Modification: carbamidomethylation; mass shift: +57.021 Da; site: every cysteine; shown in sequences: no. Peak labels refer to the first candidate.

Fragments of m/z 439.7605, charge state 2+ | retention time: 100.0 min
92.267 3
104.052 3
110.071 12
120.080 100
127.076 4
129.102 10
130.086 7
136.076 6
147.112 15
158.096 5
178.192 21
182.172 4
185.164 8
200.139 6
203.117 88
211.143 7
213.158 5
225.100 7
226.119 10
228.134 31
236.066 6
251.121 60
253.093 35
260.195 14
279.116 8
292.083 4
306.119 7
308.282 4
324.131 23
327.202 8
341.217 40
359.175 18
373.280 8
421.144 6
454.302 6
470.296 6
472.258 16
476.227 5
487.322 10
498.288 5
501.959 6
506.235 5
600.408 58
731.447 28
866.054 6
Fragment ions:
147.112 y(1) +K
260.195 y(2) +L
373.280 y(3) +L
487.322 y(4) +N
600.408 y(5) +I
731.447 y(6) +M
279.116 b(2) +FM
129.102 y(1)-H2O
130.086 y(1)-NH3
470.296 y(4)-NH3
251.121 a(2)
200.139 int. IN-CO
228.134 int. IN
341.217 int. INL
359.175 int. MIN
454.302 int. INLL
472.258 int. MINL
104.052 imm(M)
120.080 imm(F)
Interpretation: FMINLLK 0.99
PTMs: none
Elemental formula: C42H71N9O9S
Monoisotopic mass: 877.5095 Da
Intensity explained: 59%
Backbone bonds with an ion: 6 of 6
Species: Homo sapiens
Residues whose order the peaks leave open: none

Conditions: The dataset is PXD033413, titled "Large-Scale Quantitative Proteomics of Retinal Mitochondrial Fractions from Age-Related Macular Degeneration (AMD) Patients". Sample organism: Homo sapiens. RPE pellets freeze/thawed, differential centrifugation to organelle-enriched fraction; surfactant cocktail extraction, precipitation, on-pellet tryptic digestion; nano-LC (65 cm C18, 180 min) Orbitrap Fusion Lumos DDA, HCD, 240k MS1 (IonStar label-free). Recorded for this sample: material: retinal pigment epithelium, organelle-enriched fraction; clinical group: early AMD (Minnesota Grading System stage 2). Protein cleavage by trypsin. The instrument used was Orbitrap Fusion Lumos.